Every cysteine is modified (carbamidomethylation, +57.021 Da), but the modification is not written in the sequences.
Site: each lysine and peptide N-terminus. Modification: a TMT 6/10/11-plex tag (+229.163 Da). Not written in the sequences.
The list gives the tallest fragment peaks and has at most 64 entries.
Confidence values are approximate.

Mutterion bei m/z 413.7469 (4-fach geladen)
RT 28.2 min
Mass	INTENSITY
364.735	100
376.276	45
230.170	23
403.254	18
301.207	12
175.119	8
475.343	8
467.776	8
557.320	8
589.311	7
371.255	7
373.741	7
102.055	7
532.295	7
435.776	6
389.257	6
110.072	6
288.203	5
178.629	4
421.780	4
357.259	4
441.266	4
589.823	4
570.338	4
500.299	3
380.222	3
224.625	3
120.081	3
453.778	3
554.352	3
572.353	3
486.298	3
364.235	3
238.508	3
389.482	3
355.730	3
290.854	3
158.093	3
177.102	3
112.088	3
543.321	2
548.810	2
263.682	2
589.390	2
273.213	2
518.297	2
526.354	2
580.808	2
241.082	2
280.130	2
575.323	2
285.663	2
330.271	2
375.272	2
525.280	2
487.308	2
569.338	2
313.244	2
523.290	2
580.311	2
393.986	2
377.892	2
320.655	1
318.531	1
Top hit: AM[Oxidation]KEENVK
Confidence in the match: secure, 99%
Molecular formula: C63[13C]12H129N14[15N]3O21S
Explained intensity: 34%
Backbone bonds with an ion: 6 of 7
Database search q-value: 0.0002
Observed mass: 1650.958 Da
Order not fixed by the main ion series: M2-K3
Peak identities:
ion	m/z
y1	376.28
y2	475.34
y3	589.39
b1	301.21
b3²⁺	403.25
b4²⁺	467.78
b5²⁺	532.30
b5-H2O²⁺	523.29
b6-H2O²⁺	580.31
b6-NH3²⁺	580.81
a1	273.21
imm. E	102.06
intact tag	230.17

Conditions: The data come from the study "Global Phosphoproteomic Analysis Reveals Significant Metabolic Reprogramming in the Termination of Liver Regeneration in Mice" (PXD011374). Source species: Mus musculus. Proteolysis: trypsin. Mass spectrometer: Q Exactive Plus. Fragmentation method: HCD.